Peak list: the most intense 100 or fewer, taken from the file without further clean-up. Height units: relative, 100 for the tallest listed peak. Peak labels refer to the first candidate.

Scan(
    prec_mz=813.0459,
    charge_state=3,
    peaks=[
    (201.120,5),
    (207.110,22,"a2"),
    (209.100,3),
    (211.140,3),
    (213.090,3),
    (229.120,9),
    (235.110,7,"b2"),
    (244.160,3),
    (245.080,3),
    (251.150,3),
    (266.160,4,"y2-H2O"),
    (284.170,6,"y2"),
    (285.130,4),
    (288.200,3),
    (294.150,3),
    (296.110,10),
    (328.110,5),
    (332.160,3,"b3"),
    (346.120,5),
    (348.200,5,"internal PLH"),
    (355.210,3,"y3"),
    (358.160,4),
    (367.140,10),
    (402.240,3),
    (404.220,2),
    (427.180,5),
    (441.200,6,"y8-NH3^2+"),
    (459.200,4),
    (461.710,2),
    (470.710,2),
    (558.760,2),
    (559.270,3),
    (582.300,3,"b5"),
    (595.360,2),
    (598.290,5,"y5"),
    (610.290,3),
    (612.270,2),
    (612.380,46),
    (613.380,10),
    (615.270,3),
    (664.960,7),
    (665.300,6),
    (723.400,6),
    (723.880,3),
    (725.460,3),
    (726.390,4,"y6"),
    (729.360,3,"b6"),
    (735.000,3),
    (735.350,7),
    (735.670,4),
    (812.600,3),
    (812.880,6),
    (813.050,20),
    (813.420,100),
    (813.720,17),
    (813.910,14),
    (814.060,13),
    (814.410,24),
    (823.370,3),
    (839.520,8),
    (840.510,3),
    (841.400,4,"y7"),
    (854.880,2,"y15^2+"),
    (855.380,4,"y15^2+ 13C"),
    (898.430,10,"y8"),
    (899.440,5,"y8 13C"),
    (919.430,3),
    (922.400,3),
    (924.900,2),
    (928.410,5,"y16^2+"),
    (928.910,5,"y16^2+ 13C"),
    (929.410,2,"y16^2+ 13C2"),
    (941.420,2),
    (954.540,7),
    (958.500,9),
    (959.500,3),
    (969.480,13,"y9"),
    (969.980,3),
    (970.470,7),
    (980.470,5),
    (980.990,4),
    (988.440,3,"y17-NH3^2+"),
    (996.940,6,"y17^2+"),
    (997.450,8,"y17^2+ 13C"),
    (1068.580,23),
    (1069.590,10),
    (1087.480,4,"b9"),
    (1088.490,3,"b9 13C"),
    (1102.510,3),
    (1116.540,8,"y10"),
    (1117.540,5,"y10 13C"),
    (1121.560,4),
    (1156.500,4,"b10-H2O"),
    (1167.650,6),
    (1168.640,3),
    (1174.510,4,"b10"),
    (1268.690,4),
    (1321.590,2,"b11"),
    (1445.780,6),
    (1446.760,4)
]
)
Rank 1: SFPLHFDENSFFAGDKNEAHK - confident, 99%
Calculated monoisotopic mass: 2436.1135 Da
Bond coverage: 15 of 20
From protein: ERO1-like protein alpha (Ero1a, Q8R4A1)
Protein positions: 349-369
Taxon: Rattus norvegicus
Order not fixed by the main ion series: S1-F2, D7-N9, N17-E18, H20-K21

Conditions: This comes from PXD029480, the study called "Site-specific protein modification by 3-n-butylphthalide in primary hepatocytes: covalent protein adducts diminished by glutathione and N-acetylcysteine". The specimen is from Rattus norvegicus. Peptides were produced with trypsin as the protease. The spectra were recorded on Q Exactive HF-X.